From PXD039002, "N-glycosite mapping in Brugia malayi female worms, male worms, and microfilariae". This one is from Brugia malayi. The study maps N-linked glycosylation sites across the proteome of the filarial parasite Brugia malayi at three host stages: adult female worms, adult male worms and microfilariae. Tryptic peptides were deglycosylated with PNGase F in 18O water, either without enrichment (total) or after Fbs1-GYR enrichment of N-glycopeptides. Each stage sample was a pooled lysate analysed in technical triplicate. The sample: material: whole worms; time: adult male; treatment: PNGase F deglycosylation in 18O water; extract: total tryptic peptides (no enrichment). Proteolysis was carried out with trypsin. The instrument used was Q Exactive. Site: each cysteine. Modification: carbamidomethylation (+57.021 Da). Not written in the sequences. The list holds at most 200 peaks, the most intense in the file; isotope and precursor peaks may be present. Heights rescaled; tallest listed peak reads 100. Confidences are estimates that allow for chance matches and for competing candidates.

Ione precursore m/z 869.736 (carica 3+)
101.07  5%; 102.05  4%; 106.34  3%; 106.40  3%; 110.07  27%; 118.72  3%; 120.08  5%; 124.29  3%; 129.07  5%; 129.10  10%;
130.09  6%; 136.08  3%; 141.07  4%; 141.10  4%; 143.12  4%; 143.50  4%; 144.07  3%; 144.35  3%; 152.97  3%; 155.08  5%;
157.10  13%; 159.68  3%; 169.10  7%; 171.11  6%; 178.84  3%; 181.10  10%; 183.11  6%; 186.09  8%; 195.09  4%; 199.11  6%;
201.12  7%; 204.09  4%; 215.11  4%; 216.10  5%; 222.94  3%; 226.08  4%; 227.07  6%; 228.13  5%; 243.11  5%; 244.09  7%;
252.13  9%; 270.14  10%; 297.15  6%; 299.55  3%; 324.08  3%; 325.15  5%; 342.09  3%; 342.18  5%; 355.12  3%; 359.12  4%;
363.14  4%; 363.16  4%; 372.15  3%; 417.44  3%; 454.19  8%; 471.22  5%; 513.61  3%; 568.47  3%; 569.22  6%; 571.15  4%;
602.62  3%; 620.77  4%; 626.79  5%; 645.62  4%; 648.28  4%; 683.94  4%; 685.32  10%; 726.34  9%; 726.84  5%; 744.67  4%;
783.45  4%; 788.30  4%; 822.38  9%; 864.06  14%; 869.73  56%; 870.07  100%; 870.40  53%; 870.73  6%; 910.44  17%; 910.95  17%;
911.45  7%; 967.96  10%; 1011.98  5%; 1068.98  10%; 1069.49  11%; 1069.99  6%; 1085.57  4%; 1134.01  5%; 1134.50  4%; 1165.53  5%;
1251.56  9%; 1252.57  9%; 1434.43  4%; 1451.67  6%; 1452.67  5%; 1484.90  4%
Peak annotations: y7+ at 685.32, y8+ +H at 822.38, y13+ at 1251.56, y15+ +TV at 1451.67, y15++ at 726.34, y19++ at 910.44, y20++ +D at 967.96, y22++ +DS at 1068.98, b2+ +VG at 157.10, b3+ +A at 228.13, b4+ +N at 342.18, b5+ +E at 471.22, b8+ +DSD at 788.30, b24++ at 1134.01, y1-NH3+ at 130.09, b4-NH3+ at 325.15, b5-NH3+ at 454.19, b6-NH3+ at 569.22, a2+ at 129.10, p-NH3+++ at 864.06, p+++ at 869.73, internal GA-CO at 101.07, internal GA at 129.07, internal AV-CO at 143.12, internal AV at 171.11, internal PT-H2O at 181.10, internal VT-H2O at 183.11, internal AN at 186.09, internal HG at 195.09, internal PT at 199.11, internal VT at 201.12, internal NE-CO at 216.10, internal NE-H2O at 226.08, internal GAN at 243.11, internal NE at 244.09, internal PTA-H2O at 252.13, internal PTA at 270.14, internal NED at 359.12, internal GANE at 372.15, imm E at 102.05, imm H at 110.07, y15++ iso1 at 726.84, p+++ iso1 at 870.07, p+++ iso2 at 870.40, p+++ iso3 at 870.73, y19++ iso1 at 910.95, y19++ iso2 at 911.45, y22++ iso1 at 1069.49, y22++ iso2 at 1069.99, b24++ iso1 at 1134.50, y13+ iso1 at 1252.57, y15+ iso1 at 1452.67
First choice: VGANEDSDPTAVTVSGDGIHGGETGHK
Estimated confidence: highly likely, 90%
Calculated monoisotopic mass: 2606.1845 Da | Cleavages seen: 11 of 26 | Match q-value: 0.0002 | Order not shown by the fragments: V1-G2, D6-S7, P9-V12, T13-V14, S15-I19, G21-T24, G25-K27